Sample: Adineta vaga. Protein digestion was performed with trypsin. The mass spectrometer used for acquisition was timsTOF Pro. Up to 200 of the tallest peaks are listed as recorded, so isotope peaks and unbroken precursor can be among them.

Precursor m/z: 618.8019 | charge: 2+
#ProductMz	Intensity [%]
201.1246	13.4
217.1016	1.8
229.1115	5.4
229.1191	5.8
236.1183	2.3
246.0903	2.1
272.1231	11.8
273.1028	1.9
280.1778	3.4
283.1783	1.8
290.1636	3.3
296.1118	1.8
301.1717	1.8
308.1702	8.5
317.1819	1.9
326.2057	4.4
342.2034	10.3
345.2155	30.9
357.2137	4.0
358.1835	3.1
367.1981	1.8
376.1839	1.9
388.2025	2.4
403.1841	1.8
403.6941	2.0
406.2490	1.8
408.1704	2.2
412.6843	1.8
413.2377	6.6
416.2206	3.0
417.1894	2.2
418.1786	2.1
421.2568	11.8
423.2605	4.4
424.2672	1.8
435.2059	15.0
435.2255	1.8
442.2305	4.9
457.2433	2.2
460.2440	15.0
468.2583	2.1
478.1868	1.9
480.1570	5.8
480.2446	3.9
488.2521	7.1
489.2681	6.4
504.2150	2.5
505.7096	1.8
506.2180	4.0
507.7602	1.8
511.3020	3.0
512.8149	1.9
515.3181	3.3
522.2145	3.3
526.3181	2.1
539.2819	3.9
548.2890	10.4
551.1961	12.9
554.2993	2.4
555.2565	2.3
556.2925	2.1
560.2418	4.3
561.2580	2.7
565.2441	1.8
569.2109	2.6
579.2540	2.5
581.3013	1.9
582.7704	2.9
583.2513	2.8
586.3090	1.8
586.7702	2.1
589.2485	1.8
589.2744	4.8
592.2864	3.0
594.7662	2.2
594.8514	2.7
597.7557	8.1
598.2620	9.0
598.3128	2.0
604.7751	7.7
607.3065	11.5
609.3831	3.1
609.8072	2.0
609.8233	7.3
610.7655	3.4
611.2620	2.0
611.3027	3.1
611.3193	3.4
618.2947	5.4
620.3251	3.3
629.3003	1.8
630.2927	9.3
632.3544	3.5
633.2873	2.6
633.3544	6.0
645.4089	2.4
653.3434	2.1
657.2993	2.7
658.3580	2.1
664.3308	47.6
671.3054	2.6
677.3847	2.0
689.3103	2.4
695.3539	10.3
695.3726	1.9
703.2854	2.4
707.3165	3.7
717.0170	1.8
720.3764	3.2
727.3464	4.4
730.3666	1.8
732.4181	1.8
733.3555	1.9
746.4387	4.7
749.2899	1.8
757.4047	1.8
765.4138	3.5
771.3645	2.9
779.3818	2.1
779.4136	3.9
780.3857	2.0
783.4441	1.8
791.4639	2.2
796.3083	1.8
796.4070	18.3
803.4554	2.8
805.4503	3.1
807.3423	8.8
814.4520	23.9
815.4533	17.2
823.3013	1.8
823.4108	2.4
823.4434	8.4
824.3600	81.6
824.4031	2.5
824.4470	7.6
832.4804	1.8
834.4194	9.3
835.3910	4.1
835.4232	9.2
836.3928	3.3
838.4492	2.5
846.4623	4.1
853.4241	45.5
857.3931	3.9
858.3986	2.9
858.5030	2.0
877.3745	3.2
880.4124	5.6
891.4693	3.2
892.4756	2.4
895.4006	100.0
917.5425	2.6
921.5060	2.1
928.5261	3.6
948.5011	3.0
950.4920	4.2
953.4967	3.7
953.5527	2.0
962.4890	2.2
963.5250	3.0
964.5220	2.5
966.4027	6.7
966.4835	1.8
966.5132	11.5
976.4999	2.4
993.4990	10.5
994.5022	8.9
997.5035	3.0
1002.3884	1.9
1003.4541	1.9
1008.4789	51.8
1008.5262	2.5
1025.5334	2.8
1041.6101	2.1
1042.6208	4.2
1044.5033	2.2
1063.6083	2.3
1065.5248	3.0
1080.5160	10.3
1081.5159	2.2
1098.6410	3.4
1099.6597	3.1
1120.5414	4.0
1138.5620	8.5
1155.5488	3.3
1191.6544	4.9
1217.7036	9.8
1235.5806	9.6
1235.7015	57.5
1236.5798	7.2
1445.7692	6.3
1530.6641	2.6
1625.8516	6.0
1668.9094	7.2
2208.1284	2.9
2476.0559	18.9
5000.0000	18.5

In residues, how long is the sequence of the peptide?
It contains 11 residues.

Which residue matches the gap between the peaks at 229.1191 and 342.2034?
The gap is 113.0843, which matches leucine or isoleucine (L/I), residue mass 113.0841.

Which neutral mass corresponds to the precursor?
The neutral mass is 1235.589 Da, from (m/z − 1.00728) × 2.

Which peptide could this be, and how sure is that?
DIIAC(+57.02)GFDPTK (99%)

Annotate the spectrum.
| m/z | ion |
|---|---|
| 345.2155 | y3 |
| 460.2440 | y4 |
| 607.3065 | y5 |
| 664.3308 | y6 |
| 824.3600 | y7 |
| 412.6843 | y7++ |
| 895.4006 | y8 |
| 1008.4789 | y9 |
| 229.1191 | b2 |
| 342.2034 | b3 |
| 413.2377 | b4 |
| 630.2927 | b6 |
| 442.2305 | y4-H2O |
| 807.3423 | y7-NH3 |
| 877.3745 | y8-H2O |
| 555.2565 | b5-H2O |
| 201.1246 | a2 |
| 480.1570 | int. C(+57.02)GFD |
Another precursor seems to contribute: HGLIPNLLGDGK, 2+, precursor 617.35. Ions: b3 308.1702, y4 376.1839, b4 421.2568, y5 489.2681, b6 632.3544